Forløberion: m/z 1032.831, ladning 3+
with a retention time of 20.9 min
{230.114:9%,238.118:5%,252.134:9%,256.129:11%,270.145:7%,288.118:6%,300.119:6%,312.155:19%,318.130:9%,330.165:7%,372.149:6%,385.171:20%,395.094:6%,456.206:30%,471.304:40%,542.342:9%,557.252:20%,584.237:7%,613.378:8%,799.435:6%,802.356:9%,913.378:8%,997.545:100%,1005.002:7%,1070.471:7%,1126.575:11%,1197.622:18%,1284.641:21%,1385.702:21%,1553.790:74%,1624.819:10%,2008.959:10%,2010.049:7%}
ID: LSETQNEQSAPASEAPATSAEPTGEAAPARK, good
Monoisotopic mass: 3095.4643 Da | Intensity explained: 95% | Bonds covered: 14 of 30 | Residues whose order the peaks leave open: L1-E3, T4-E7, Q8-A10, P11-E14, P16-A17, P22-T23, G24-E25, P28-K31
Marked peaks: 230.114 internal TQ, 238.118 internal SAP-18, 252.134 internal PAT-18, 256.129 internal SAP, 270.145 internal PAT, 288.118 internal ASE, 300.119 internal SET-18, 312.155 b3-18, 318.130 internal SET, 330.165 b3, 372.149 internal QNE, 385.171 internal PASE, 456.206 internal PASEA, 471.304 y4, 542.342 y5, 557.252 internal PATSAE, 613.378 y6, 799.435 y8, 802.356 b7, 913.378 b8-17, 997.545 y10, 1005.002 y21^2, 1070.471 b10-18, 1126.575 y11, 1197.622 y12, 1284.641 y13, 1385.702 y14, 1553.790 y16, 1624.819 y17

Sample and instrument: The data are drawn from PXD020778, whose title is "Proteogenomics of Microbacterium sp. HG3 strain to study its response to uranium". The specimen is from Microbacterium sp. Proteins were separated by SDS-PAGE, gel bands were excised and digested with trypsin, and peptides were analysed by nanoLC-MS/MS with a 180-min gradient on a Q Exactive HF. The sample: strain: HG3. Digestion was done with trypsin. Spectrometer: Q Exactive HF.